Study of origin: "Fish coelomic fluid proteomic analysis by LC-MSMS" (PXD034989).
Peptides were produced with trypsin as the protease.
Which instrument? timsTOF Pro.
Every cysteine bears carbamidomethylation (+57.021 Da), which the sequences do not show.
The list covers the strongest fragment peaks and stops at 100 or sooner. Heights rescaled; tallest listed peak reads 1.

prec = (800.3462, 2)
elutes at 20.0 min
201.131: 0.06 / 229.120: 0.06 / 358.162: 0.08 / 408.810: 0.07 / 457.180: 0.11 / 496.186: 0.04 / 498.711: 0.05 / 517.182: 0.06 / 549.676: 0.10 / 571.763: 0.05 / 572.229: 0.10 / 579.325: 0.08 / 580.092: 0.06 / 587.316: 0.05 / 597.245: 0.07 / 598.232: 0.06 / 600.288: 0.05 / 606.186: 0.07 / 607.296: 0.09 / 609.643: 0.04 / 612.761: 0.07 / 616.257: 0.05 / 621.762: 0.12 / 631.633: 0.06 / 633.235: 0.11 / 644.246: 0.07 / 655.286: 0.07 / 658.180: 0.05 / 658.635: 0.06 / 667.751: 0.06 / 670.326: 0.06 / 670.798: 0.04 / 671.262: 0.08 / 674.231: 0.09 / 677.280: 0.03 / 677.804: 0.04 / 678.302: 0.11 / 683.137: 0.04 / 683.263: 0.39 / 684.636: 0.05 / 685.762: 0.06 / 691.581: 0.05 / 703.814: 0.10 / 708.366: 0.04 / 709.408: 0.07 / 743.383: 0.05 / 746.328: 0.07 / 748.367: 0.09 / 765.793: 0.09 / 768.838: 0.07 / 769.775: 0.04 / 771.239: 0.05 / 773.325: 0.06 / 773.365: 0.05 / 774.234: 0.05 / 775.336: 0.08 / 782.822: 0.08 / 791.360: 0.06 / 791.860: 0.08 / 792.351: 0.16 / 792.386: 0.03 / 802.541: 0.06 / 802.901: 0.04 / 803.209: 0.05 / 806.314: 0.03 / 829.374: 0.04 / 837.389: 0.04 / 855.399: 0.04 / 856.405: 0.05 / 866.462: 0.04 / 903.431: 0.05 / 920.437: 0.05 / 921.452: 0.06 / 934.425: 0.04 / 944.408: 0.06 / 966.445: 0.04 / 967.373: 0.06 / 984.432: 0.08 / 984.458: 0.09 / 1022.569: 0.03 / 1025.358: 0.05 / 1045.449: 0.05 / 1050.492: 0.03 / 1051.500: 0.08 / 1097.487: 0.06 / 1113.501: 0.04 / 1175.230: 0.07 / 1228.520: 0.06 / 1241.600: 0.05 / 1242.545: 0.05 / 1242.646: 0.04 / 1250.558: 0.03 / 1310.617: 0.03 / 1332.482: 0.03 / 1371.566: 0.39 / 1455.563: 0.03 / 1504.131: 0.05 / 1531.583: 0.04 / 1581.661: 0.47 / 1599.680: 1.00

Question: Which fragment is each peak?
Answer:
m/z 579.325: y4
m/z 708.366: y5
m/z 855.399: y6
m/z 984.458: y7
m/z 1113.501: y8
m/z 1242.545: y9
m/z 621.762: y9^2
m/z 1371.566: y10
m/z 229.120: b2
m/z 358.162: b3
m/z 616.257: b5
m/z 837.389: y6-H2O
m/z 966.445: y7-H2O
m/z 612.761: y9-H2O^2
m/z 677.280: y10-H2O^2
m/z 598.232: b5-H2O
m/z 1599.680: precursor

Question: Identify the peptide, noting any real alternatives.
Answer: EVEEEEM(ox)EEFRK
Posterior probability: 99%
Next best: nothing close

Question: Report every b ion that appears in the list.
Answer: b2, b3 and b5.